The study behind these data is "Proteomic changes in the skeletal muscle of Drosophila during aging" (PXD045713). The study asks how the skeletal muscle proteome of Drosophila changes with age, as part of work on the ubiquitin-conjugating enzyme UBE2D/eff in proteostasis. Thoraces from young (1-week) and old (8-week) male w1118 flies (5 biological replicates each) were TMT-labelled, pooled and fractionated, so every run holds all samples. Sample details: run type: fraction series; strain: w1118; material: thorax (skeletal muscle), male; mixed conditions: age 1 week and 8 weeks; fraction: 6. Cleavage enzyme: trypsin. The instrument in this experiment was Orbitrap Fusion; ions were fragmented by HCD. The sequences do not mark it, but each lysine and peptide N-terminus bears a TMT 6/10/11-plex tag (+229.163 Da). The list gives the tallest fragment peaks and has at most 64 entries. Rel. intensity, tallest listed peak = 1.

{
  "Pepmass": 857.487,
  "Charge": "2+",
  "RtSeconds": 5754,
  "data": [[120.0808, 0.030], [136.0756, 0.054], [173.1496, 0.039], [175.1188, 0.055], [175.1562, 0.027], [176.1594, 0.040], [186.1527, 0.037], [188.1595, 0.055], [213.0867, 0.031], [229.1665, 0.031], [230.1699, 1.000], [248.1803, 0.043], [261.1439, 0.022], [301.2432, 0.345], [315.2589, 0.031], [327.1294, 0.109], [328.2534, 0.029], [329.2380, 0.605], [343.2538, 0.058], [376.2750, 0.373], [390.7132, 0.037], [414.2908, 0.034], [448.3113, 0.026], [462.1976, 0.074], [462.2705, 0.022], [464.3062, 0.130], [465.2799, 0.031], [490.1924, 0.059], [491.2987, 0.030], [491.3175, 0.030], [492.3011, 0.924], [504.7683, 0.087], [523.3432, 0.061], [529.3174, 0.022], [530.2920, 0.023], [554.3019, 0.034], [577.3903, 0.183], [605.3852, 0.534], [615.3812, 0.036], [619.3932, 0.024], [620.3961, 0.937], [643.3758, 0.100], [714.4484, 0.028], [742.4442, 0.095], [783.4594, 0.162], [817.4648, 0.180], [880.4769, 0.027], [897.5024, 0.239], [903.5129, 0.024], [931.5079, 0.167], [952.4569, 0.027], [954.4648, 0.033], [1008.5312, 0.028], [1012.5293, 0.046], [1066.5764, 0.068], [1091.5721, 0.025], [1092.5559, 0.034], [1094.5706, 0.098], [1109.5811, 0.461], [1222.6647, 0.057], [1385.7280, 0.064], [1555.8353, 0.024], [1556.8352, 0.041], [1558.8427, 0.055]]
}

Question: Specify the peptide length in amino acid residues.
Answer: Number of residues: 10.

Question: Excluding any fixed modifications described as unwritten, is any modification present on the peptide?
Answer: No, none.

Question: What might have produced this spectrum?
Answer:
  VYLPDNYPFK (confident)

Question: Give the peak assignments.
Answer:
120.0808 immonium F
136.0756 immonium Y
213.0867 PD internal
230.1699 cleaved tag
301.2432 a1+
327.1294 PDN internal
329.2380 b1+
376.2750 y1+
464.3062 a2+
490.1924 PDNY internal
492.3011 b2+
523.3432 y2+
577.3903 a3+
605.3852 b3+
620.3961 y3+
783.4594 y4+
817.4648 b5+
880.4769 y5-NH3+
897.5024 y5+
903.5129 a6+
931.5079 b6+
1012.5293 y6+
1066.5764 a7+
1091.5721 y7-H2O+
1092.5559 y7-NH3+
1094.5706 b7+
1109.5811 y7+
1222.6647 y8+
1385.7280 y9+